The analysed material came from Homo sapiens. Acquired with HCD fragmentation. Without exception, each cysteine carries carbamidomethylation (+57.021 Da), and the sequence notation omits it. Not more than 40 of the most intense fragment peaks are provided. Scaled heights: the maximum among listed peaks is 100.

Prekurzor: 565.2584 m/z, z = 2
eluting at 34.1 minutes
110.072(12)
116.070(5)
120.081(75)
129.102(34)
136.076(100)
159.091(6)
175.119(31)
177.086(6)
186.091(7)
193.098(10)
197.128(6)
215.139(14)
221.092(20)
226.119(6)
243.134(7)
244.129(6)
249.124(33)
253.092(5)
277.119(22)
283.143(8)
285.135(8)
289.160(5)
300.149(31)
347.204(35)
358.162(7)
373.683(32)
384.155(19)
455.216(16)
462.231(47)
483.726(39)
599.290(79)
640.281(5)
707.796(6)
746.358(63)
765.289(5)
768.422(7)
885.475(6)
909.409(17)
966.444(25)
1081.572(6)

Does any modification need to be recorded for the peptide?
No, there is none to report.

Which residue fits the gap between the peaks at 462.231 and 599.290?
The gap comes to 137.059. The residue that fits is histidine (H), residue mass 137.059.

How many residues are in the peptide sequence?
9 residues long.

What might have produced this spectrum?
{"YGYFHDATR": "99%"}

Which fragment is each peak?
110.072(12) imm(H)
116.070(5) unknown
120.081(75) imm(F)
129.102(34) unknown
136.076(100) imm(Y)
159.091(6) unknown
175.119(31) y1
177.086(6) unknown
186.091(7) unknown
193.098(10) a2
197.128(6) unknown
215.139(14) unknown
221.092(20) b2
226.119(6) unknown
243.134(7) unknown
244.129(6) unknown
249.124(33) unknown
253.092(5) int(HD)
277.119(22) unknown
283.143(8) unknown
285.135(8) int(FH)
289.160(5) unknown
300.149(31) y5^2
347.204(35) y3
358.162(7) unknown
373.683(32) y6^2
384.155(19) b3
455.216(16) y7^2
462.231(47) y4
483.726(39) y8^2
599.290(79) y5
640.281(5) unknown
707.796(6) unknown
746.358(63) y6
765.289(5) unknown
768.422(7) unknown
885.475(6) unknown
909.409(17) unknown
966.444(25) y8
1081.572(6) unknown

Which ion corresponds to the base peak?
The ion observed at m/z 136.076 is imm(Y). It represents the immonium ion of tyrosine.

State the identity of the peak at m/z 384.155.
What appears at m/z 384.155 is b3, namely the first 3 residues (YGY), charge 1+.